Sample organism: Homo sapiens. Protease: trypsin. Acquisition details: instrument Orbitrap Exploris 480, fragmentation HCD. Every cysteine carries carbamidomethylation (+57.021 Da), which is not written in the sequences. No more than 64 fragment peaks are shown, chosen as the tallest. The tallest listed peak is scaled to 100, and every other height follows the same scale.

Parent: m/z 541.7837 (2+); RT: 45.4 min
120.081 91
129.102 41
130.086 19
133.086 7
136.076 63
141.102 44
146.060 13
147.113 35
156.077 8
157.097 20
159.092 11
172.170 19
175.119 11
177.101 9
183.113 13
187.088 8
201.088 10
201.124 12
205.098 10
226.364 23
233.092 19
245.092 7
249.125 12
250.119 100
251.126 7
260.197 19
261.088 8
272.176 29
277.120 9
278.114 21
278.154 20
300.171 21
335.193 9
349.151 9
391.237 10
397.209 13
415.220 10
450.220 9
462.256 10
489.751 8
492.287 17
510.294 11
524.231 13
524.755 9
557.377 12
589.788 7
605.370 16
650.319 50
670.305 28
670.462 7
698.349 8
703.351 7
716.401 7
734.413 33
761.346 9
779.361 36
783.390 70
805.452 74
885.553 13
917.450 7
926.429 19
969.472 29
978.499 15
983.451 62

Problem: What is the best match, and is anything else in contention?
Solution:
1. NYAELTIMK	99%

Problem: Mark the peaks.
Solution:
- y1, 147.113
- y2, 278.154
- y3, 391.237
- y4, 492.287
- y5, 605.370
- y6, 734.413
- y7, 805.452
- b2, 278.114
- b3, 349.151
- y1-H2O, 129.102
- y1-NH3, 130.086
- y6-H2O, 716.401
- b2-NH3, 261.088
- a2, 250.119
- int AELT, 415.220
- Y immonium, 136.076
Probably mixed in: VGFEGMSDLK [z=2] - b2 157.097, y2 260.197, y4 462.256, y6 650.319, y7 779.361, y8 926.429, y9 983.451